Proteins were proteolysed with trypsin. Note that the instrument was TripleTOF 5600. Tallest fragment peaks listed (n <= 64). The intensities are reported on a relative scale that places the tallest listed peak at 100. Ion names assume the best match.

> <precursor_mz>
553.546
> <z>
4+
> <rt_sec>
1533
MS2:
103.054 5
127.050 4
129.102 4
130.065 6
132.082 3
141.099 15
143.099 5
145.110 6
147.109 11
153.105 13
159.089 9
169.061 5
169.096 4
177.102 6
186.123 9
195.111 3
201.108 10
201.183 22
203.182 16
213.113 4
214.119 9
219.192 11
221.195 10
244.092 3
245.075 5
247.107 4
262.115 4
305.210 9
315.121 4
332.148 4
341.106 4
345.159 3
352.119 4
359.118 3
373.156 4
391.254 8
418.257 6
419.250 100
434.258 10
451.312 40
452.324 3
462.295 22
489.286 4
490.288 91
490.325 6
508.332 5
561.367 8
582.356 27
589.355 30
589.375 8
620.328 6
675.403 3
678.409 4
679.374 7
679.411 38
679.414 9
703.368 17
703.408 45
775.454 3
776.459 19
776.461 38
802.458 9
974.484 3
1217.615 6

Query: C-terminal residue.
It is lysine (K).

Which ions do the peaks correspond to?
- y1+ +K(+304.21), 451.312
- y2+ +M, 582.356
- y3+ +P, 679.411
- y4+ +P, 776.461
- b1+ +(+304.21)-N, 419.250
- b2+ +A, 490.288
- b3+ +V, 589.355
- b4+ +N, 703.408
- b5+ +V, 802.458
- b7+ +GD, 974.484
- b10+ +EGG, 1217.615
- y6-NH3++, 489.286
- a1+, 391.254
- a2+, 462.295
- a3+, 561.367
- a4+, 675.403
- int AP-CO, 141.099
- int AP, 169.096
- int VN-CO, 186.123
- int PP, 195.111
- int VN, 214.119
- int EGG, 244.092
- int DE, 245.075
- int GGF, 262.115
- int GDEG, 359.118
- intact tag, 305.210

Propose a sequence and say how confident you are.
(+304.21)-NAVNVGDEGGFAPPMK(+304.21), 0.99

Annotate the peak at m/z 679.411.
m/z 679.411 corresponds to y3+, i.e. the last 3 residues (PMK), charge 1+.